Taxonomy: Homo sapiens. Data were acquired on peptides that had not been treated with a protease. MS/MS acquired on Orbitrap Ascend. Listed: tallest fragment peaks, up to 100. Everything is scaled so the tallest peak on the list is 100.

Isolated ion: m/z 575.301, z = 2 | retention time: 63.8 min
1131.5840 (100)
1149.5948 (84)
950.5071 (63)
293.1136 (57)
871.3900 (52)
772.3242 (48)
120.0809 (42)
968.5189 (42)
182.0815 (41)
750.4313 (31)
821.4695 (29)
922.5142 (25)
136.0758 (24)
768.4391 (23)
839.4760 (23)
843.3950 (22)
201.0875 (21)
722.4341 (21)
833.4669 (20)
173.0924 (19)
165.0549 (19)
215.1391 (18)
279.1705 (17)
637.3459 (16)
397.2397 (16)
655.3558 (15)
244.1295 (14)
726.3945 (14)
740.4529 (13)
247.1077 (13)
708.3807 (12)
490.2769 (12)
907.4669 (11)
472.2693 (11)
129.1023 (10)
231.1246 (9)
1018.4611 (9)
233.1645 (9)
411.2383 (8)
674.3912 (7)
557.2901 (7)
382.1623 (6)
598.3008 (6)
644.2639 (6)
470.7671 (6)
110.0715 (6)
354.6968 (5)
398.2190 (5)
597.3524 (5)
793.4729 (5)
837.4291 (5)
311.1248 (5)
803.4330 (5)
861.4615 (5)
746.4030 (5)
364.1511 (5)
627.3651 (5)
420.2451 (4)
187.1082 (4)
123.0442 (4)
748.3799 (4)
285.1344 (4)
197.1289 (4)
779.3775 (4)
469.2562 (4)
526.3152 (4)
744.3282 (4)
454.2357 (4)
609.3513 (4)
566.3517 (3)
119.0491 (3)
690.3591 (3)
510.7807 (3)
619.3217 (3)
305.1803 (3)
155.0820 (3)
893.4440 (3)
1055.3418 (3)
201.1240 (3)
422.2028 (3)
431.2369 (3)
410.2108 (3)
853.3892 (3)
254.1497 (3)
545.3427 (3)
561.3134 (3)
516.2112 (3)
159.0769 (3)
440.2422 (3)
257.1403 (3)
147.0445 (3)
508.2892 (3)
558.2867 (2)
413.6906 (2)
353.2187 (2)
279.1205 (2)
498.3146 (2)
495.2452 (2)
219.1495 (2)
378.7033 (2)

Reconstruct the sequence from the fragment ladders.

The precursor, m/z 575.301 with charge state 2+, has neutral mass 1148.587 Da.

y-ion ladder, read starting at the C-terminus, from H2O plus a proton (19.018):
y1 182.0815: +163.0637 = Y
y2 311.1248: +129.0433 = E
y3 382.1623: +71.0375 = A
y4 495.2452: +113.0829 = L/I
Subtract the last y ion from the whole peptide (MH+): 654.35 = residues not identified by this step

b series read N-terminus first; origin at a proton (1.007):
b2 285.1344: +284.1271 = a gap that may be F + H (this step gives no order)
b3 398.2190: +113.0846 = L/I
b4 526.3152: +128.0962 = K
b5 655.3558: +129.0406 = E
b6 768.4391: +113.0833 = L/I
b7 839.4760: +71.0369 = A
b8 968.5189: +129.0429 = E
From the final b ion to the full peptide (MH+, water subtracted): 163.07 = Y

From these steps alone: <gap 284.1271>LKELAEY. L = Leu or Ile.

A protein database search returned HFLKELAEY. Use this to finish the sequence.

- HF: calculated 284.127, observed 284.1271
Calculated mass 1148.587 Da; observed 1148.587 Da.

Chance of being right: 0.99
Labelled peaks:
  182.0815 y(1)
  311.1248 y(2)
  382.1623 y(3)
  495.2452 y(4)
  285.1344 b(2)
  398.2190 b(3)
  526.3152 b(4)
  655.3558 b(5)
  768.4391 b(6)
  839.4760 b(7)
  420.2451 b(7)²⁺
  968.5189 b(8)
  293.1136 y(2)-H2O
  364.1511 y(3)-H2O
  637.3459 b(5)-H2O
  750.4313 b(6)-H2O
  821.4695 b(7)-H2O
  411.2383 b(7)-H2O²⁺
  950.5071 b(8)-H2O
  257.1403 a(2)
  627.3651 a(5)
  1149.5948 p
  110.0715 imm H
  120.0809 imm F
  136.0758 imm Y